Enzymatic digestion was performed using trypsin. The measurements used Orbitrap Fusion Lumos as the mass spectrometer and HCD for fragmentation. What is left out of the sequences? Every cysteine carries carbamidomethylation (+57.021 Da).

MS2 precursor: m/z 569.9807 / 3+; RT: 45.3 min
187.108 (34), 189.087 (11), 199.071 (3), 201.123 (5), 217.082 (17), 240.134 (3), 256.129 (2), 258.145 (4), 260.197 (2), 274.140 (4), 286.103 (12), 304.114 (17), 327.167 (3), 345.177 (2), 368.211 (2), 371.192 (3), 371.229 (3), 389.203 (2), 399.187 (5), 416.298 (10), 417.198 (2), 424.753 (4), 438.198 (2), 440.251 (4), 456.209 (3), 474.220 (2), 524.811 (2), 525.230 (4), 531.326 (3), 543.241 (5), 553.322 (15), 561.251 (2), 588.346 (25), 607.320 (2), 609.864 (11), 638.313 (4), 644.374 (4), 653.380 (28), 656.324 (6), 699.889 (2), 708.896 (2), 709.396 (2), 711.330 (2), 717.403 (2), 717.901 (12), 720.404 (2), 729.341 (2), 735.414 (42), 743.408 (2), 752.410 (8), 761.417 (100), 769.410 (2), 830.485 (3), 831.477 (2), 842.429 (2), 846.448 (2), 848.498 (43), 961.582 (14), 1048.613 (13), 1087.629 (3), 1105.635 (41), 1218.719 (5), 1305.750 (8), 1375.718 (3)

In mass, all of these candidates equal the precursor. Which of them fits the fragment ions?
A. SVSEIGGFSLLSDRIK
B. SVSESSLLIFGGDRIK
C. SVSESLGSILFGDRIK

SVSESLGSILFGDRIK, listed as C. Series b and y, matched ions: 9 for A, 12 for B and 21 for C.

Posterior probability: 99%
Ion assignments: y14++ (761.42) | y7 (848.50) | y6 (735.41) | y10 (1105.64) | b2 (187.11) | y12++ (653.38) | y5 (588.35) | internal-SE (217.08) | internal-SES (304.11) | y10++ (553.32) | y8 (961.58) | y9 (1048.61) | internal-SES-H2O (286.10) | y13++ (717.90) | y11++ (609.86) | internal-SE-CO (189.09) | y3 (416.30) | y14-H2O++ (752.41) | y12 (1305.75) | y11 (1218.72) | internal-SL (201.12) | b3 (274.14) | internal-SLG (258.15) | y12-H2O++ (644.37) | y7++ (424.75) | internal-SLG-H2O (240.13) | internal-SE-H2O (199.07) | y7-H2O (830.49) | y4 (531.33) | y10-H2O (1087.63) | internal-LGSI (371.23) | b3-H2O (256.13) | internal-SLGS (345.18) | y13-H2O++ iso1 (709.40) | y13-H2O++ (708.90) | y9++ (524.81) | y7-NH3 (831.48) | y2 (260.20) | y6++ (368.21) | y6-H2O (717.40) | internal-SESL (417.20) | b8-H2O (729.34) | b9-H2O (842.43)